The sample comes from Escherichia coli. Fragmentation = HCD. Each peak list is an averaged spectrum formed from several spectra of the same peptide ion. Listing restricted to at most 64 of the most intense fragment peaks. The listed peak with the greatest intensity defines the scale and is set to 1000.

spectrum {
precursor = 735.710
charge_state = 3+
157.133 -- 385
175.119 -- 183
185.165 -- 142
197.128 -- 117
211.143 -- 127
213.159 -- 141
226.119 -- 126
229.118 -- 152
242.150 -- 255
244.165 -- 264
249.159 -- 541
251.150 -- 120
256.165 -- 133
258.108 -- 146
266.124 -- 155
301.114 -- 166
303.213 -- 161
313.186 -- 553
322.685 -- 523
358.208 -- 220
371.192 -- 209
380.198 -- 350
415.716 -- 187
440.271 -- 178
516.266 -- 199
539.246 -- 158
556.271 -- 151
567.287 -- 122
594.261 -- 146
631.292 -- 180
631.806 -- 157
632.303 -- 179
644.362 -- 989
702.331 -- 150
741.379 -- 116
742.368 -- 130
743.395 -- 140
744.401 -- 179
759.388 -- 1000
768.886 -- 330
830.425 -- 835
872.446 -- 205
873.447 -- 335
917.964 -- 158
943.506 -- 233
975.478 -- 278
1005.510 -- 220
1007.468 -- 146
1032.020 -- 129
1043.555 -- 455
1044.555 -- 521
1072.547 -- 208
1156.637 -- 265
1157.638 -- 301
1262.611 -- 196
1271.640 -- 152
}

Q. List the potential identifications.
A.
1. AAIDNAIHQAQELAN(+0.98)GFHRK [0.99]

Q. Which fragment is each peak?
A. {"y2": 303.213, "y3": 440.271, "y5": 644.362, "y5++": 322.685, "y6": 759.388, "y6++": 380.198, "y7": 830.425, "y7++": 415.716, "y8": 943.506, "y9": 1072.547, "y11": 1271.640, "y13++": 768.886, "y16++": 917.964, "y17++": 975.478, "y18++": 1032.020, "b3": 256.165, "b4": 371.192, "b6": 556.271, "b10": 1005.510, "b11++": 567.287, "b12": 1262.611, "b12++": 631.806, "y6-NH3": 742.368, "b6-NH3": 539.246, "int ID": 229.118, "int IH": 251.150, "int QE": 258.108, "int HQ": 266.124, "int DNA": 301.114, "b12++ M+1": 632.303}

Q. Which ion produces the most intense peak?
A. m/z 759.388 represents y6, namely the last 6 residues (NGFHRK), charge 1+.